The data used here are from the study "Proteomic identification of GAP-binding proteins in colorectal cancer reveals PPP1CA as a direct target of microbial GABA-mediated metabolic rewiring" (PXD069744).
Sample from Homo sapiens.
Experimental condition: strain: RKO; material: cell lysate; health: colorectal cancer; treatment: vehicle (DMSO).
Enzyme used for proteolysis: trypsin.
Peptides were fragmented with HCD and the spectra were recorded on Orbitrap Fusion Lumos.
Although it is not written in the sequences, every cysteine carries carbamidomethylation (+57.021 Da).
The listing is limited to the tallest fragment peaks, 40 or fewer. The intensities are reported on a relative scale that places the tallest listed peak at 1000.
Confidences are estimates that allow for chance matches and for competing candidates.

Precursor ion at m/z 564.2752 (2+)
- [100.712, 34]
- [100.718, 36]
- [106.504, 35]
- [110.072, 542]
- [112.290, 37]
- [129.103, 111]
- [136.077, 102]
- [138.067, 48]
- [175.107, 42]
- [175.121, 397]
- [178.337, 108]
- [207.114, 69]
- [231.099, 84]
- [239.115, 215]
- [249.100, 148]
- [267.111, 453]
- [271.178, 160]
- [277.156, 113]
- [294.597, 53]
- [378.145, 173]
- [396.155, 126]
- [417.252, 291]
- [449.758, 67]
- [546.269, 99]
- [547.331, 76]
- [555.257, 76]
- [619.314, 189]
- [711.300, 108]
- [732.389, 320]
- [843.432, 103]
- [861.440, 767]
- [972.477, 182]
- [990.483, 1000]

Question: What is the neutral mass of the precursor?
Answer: Take the m/z, subtract 1.00728, multiply what remains by 2, and you get 1126.536 Da.

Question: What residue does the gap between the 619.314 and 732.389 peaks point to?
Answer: Taking the difference yields 113.075, in agreement with leucine or isoleucine (L/I), residue mass 113.084.

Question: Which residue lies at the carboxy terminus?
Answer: Arginine, symbol R.

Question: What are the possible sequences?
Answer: HEQ[Deamidated]ISDLER (0.99)

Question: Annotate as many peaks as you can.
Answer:
110.072: Imm-H
175.121: y1
239.115: a2
249.100: b2-H2O
267.111: b2
378.145: b3-H2O
396.155: b3
417.252: y3
619.314: y5
711.300: b6
732.389: y6
843.432: y7-H2O
861.440: y7
972.477: y8-H2O
990.483: y8

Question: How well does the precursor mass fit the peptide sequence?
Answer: The m/z calculates to 564.2700, so the error is +9.2 ppm.

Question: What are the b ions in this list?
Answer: b2, b3 and b6.